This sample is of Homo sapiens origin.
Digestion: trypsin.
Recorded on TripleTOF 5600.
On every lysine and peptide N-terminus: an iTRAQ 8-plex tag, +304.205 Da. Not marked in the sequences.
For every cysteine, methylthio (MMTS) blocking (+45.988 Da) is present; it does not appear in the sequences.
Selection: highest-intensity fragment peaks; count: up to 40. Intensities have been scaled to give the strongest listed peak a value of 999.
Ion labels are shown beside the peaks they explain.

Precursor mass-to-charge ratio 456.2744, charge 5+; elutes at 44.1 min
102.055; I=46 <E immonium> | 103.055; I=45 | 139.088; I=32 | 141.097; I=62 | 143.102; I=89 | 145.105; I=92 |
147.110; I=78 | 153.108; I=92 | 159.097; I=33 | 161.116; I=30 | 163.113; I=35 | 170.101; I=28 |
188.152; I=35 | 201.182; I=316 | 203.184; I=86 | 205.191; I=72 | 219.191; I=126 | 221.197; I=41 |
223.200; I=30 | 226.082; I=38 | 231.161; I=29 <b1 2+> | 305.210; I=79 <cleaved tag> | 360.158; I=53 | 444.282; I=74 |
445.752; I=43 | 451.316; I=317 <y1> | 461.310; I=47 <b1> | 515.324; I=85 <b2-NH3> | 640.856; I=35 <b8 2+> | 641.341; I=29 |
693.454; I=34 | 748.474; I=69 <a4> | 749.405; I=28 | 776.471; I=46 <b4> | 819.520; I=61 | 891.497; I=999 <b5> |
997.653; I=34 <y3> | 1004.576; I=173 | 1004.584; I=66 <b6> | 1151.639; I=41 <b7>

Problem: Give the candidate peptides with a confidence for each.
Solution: RAPFDLFENKK 99%

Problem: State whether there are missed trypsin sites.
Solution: The sequence shows 2: after R1 and K10.

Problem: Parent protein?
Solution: Heat shock protein HSP 90-beta (HSP90AB1, P08238), residues 338 to 348 (other genes whose proteins hold it: 1).

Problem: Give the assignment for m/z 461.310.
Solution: The ion b1 gives the peak at m/z 461.310; it corresponds to the first residue (R), charge 1+.